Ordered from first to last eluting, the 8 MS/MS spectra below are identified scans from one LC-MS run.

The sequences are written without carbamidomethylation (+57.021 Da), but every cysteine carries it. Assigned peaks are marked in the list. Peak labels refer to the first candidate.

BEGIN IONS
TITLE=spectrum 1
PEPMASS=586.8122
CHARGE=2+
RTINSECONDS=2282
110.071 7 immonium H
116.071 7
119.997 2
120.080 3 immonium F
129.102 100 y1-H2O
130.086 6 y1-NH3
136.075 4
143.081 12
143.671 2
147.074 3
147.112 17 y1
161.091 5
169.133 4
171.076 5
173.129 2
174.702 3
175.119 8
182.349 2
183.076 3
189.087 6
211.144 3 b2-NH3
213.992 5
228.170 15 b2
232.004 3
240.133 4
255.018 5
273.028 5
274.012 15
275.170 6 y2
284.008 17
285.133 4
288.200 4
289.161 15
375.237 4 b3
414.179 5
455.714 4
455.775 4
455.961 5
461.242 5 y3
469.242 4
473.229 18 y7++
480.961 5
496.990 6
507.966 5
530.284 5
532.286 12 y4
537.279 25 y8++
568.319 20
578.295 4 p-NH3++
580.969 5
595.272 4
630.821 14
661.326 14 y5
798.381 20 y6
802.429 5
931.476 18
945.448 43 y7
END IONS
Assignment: VKFHEAWQK 99%

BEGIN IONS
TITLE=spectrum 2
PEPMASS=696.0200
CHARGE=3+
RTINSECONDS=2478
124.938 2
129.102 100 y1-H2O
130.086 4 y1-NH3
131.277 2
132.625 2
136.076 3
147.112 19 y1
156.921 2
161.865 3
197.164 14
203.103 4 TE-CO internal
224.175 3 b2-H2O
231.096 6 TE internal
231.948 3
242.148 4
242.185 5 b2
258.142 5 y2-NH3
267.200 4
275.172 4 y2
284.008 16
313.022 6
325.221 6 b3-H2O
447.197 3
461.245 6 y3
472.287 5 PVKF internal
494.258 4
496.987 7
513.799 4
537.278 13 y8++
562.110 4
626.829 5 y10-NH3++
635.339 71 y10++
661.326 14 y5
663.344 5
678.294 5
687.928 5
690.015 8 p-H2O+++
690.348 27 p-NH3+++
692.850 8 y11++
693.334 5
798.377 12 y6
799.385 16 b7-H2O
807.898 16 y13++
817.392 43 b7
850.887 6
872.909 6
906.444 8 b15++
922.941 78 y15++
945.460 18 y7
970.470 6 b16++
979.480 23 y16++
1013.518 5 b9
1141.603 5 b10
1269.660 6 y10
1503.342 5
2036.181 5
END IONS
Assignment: KITETEDPVKFHEAWQK 99%

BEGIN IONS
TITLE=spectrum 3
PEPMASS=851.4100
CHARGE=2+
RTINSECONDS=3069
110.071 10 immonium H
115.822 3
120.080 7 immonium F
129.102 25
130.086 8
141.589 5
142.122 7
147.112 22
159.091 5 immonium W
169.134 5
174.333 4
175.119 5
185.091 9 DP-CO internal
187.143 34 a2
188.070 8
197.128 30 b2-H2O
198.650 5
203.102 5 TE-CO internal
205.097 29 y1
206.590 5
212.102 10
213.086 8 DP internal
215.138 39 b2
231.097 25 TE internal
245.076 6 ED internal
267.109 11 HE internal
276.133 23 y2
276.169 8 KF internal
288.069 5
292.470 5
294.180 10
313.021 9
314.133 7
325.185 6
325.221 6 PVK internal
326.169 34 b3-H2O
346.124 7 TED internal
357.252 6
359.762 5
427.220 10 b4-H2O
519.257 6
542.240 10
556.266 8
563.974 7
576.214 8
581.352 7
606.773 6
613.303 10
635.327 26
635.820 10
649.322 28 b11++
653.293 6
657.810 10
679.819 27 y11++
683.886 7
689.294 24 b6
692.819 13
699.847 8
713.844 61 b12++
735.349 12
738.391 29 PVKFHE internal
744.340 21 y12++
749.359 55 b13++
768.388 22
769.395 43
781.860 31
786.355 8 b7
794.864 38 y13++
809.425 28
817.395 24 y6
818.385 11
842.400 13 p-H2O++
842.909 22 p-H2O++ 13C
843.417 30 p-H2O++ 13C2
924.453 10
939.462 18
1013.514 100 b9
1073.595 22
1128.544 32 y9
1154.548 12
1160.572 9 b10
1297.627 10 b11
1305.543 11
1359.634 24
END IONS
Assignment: ITETEDPVKFHEAW 99%

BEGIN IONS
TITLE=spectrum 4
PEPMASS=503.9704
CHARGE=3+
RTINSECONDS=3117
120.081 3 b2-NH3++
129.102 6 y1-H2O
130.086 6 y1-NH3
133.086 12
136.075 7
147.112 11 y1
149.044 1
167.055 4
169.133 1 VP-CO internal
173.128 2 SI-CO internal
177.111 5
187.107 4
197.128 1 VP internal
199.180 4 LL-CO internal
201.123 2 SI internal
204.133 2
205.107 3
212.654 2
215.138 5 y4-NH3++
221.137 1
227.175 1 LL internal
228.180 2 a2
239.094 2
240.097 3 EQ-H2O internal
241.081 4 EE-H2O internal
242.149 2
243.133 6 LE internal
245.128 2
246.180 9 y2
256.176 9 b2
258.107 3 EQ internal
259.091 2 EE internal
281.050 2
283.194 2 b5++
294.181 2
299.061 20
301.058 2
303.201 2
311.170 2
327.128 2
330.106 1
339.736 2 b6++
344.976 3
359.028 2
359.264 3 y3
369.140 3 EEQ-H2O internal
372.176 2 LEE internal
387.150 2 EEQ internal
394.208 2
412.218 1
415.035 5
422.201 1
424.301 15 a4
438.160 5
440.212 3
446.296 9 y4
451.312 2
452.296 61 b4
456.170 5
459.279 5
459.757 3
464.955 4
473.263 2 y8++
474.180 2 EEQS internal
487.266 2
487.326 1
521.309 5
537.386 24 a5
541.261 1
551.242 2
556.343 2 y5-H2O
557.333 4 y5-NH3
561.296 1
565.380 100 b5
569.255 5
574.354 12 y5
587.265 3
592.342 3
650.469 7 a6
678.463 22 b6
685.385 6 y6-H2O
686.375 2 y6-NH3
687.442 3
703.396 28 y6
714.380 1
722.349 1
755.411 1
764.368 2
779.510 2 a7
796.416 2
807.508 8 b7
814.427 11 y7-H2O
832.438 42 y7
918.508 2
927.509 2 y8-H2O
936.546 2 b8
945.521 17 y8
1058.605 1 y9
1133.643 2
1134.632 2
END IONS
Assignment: RVPVLLEEQSIVK 99%

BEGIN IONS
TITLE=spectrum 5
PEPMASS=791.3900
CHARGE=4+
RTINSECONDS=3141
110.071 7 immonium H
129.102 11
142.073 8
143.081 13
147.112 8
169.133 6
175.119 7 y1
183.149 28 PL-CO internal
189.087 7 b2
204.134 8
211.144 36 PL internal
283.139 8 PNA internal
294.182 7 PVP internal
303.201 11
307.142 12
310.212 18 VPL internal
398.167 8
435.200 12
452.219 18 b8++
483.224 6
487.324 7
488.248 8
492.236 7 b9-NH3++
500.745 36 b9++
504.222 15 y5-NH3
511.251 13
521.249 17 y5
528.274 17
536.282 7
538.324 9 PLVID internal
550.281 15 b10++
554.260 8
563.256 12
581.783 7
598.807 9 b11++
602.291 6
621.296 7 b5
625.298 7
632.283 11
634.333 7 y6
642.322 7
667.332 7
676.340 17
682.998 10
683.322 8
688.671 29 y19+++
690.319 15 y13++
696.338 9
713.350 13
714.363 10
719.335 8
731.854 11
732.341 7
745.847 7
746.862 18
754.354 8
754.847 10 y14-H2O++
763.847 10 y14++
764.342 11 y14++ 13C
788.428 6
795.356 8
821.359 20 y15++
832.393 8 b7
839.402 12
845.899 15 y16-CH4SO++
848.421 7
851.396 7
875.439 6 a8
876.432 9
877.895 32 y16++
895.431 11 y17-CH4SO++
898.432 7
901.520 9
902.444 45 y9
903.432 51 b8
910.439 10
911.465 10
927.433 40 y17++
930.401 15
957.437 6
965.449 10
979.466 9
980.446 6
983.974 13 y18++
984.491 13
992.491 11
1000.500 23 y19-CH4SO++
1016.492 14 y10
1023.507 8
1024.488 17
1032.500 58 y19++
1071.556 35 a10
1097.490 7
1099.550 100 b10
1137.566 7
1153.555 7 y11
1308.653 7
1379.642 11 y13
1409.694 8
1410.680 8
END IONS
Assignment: STEFRPNAPVPLVIDM[Oxidation]PEHNPGNLGGTMR 99%

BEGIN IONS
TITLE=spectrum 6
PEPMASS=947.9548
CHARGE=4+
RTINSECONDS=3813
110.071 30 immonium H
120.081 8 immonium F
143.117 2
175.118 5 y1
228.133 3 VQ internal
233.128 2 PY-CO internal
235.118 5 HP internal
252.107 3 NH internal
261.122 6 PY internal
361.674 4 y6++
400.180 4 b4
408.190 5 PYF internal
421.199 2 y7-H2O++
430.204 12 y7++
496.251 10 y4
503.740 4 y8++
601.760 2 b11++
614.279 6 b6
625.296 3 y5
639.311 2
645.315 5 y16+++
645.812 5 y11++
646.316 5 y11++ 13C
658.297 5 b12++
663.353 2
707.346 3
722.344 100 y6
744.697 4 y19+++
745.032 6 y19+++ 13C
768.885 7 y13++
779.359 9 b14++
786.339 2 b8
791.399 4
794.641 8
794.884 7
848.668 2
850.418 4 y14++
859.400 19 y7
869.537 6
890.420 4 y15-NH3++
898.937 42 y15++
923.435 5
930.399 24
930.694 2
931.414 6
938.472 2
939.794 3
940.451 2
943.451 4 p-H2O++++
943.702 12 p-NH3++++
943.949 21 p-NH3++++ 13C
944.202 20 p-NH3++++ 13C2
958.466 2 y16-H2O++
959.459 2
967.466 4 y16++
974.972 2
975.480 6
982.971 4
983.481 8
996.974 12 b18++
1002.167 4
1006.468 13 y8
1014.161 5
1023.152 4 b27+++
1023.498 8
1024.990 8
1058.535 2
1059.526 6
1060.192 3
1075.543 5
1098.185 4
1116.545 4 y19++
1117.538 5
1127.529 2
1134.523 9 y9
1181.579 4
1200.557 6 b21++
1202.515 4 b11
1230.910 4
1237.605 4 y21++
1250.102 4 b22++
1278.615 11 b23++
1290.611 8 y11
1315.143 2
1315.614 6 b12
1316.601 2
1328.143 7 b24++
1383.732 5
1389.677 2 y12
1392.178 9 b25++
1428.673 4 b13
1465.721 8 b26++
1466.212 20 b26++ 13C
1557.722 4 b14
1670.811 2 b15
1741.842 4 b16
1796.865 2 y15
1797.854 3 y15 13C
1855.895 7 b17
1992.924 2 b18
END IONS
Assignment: VGQDVDGDRMEIIELANHPYFVGVQFHPEFSSR 99%

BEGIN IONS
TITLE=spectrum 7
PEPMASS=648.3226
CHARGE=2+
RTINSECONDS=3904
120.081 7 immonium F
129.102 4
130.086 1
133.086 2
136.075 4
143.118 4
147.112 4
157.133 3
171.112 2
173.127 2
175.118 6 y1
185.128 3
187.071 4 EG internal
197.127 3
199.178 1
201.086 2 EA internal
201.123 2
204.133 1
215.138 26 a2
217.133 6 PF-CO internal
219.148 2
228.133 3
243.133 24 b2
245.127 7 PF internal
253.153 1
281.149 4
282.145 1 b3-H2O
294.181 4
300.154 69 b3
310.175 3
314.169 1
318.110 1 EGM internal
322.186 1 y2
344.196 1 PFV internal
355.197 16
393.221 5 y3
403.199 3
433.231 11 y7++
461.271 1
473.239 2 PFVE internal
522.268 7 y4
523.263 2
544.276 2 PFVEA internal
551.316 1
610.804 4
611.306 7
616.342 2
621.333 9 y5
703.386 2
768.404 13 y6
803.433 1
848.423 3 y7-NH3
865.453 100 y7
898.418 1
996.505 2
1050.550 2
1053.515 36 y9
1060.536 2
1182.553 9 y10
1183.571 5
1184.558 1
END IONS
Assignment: IEGMPFVEAFR 99%

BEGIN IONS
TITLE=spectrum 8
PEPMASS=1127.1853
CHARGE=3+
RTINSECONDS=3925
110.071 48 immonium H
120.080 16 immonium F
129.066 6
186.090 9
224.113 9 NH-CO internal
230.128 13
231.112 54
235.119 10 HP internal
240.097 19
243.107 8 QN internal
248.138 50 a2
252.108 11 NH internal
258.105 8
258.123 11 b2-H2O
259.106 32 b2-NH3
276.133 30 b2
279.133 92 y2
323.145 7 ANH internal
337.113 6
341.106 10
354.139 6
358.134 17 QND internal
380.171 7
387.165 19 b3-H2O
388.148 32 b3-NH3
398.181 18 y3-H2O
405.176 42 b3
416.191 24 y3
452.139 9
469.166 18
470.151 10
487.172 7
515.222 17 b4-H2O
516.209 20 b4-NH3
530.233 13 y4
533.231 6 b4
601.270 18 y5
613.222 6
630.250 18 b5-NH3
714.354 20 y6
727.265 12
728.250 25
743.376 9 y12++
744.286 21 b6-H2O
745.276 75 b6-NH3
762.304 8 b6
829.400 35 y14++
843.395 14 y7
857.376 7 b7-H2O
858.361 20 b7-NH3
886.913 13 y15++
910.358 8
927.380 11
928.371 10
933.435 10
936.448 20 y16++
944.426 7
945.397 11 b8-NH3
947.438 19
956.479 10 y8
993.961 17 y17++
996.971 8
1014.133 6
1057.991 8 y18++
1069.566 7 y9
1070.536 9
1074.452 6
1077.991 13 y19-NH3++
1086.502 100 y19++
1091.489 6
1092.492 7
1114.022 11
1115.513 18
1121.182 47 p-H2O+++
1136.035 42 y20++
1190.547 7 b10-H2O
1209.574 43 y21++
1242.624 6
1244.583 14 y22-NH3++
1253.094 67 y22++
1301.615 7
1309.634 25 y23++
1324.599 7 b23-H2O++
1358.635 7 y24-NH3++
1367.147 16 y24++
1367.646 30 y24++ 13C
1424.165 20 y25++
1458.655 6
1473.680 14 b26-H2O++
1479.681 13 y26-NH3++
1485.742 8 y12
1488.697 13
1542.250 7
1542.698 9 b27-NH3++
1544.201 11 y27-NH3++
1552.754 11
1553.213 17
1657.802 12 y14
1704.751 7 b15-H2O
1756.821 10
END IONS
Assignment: QFEQNDLSFVGQDVDGDRMEIIELANHPY 99%

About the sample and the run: The sample originates from Homo sapiens. Fragmentation was carried out by HCD.